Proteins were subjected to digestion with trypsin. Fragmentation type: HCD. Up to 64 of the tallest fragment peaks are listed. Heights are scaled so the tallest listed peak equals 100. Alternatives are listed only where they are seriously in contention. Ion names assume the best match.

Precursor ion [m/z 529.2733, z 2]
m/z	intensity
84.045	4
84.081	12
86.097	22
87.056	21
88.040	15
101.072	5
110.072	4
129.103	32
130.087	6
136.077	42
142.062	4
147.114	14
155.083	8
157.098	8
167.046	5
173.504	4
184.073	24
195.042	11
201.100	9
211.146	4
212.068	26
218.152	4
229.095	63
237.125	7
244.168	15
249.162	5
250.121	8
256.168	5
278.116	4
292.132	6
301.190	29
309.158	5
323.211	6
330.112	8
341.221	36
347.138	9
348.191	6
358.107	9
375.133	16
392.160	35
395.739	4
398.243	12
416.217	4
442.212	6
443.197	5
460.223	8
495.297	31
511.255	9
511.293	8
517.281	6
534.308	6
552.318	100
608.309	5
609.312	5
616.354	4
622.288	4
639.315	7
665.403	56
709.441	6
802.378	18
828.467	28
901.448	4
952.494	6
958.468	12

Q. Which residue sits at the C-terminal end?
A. Lysine, i.e. K.

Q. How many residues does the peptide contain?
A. Its length is 9 residues.

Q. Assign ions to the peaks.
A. imm Q-NH3 = 84.05; imm K-NH3 = 84.08; imm N = 87.06; imm Q = 101.07; a2 = 129.10; y1-NH3 = 130.09; imm Y = 136.08; y1 = 147.11; b2 = 157.10; b3 = 256.17; y3 = 348.19; y4 = 511.26; y5-NH3 = 622.29; y5 = 639.32; y6 = 802.38; y7 = 901.45; y8 = 958.47

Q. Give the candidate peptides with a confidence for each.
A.
- VGVYQYSNK, confident

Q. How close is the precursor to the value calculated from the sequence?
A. m/z (calc) = 529.2693; error = +7.6 ppm.

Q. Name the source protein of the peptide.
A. Ribose-phosphate pyrophosphokinase 2 (PRS2, P38620), residues 32 to 40; it is shared, with other genes numbering 1.

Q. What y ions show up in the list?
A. y1, y3, y4, y5, y6, y7 and y8.

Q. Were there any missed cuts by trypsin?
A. Missed sites: 0.